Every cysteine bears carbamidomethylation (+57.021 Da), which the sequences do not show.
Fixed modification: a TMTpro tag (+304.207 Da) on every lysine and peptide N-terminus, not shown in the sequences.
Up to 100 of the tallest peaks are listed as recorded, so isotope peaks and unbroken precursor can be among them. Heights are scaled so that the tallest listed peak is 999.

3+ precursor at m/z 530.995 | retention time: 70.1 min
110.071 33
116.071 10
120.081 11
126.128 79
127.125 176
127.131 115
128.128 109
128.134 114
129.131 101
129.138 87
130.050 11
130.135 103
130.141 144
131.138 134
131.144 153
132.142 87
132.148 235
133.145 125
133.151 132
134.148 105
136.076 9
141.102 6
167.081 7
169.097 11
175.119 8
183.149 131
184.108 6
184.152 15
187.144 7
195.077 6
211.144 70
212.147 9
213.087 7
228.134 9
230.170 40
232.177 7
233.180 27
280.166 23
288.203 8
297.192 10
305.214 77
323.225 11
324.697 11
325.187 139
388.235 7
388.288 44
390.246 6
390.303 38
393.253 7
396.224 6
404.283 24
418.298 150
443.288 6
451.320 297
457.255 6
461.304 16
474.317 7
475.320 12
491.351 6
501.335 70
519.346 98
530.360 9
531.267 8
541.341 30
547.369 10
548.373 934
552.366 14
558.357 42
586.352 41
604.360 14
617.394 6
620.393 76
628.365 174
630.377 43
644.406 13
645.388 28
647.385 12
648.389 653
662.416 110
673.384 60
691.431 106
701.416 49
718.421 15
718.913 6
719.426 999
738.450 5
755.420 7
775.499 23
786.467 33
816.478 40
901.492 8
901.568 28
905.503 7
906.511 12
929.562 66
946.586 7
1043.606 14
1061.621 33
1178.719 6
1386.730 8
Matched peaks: 451.320 -> y1 +K | 548.373 -> y2 +P | 662.416 -> y3 +N | 775.499 -> y4 +L | 418.298 -> b1 +L | 519.346 -> b2 +T | 648.389 -> b3 +E | 719.426 -> b4 +A | 816.478 -> b5 +P | 929.562 -> b6 +L | 1043.606 -> b7 +N | 530.360 -> y2-H2O | 644.406 -> y3-H2O | 645.388 -> y3-NH3 | 501.335 -> b2-H2O | 630.377 -> b3-H2O | 701.416 -> b4-H2O | 390.303 -> a1 | 491.351 -> a2 | 620.393 -> a3 | 691.431 -> a4 | 901.568 -> a6 | 141.102 -> internal-AP-CO | 169.097 -> internal-AP | 183.149 -> internal-PL-CO | 211.144 -> internal-PL | 228.134 -> internal-LN | 325.187 -> internal-PLN | 396.224 -> internal-APLN | 305.214 -> intact tag | 126.128 -> tag reporter | 127.125 -> tag reporter | 127.131 -> tag reporter | 128.128 -> tag reporter | 128.134 -> tag reporter | 129.131 -> tag reporter | 129.138 -> tag reporter | 130.135 -> tag reporter | 130.141 -> tag reporter | 131.138 -> tag reporter | 131.144 -> tag reporter | 132.142 -> tag reporter | 132.148 -> tag reporter | 133.145 -> tag reporter | 133.151 -> tag reporter | 134.148 -> tag reporter | 184.152 -> internal-PL-CO isotope | 212.147 -> internal-PL isotope
Peptide call: LTEAPLNPK
Confidence: 99%
Other contenders: none
Calculated monoisotopic mass: 1589.9638 Da; Cleavages seen: 8 of 8; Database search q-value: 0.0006; Measured neutral mass: 1589.963 Da; Order taken from the database: none

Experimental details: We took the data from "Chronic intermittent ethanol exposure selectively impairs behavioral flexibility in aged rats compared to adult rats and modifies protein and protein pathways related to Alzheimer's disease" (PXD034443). The origin of the sample is Rattus norvegicus. Sample details: material: hippocampus; time: young adult (8 weeks old at start); tmt mix: ethanol gavage and water gavage rats; fraction: 7. Proteins were proteolysed with trypsin. Note that the instrument was Q Exactive HF.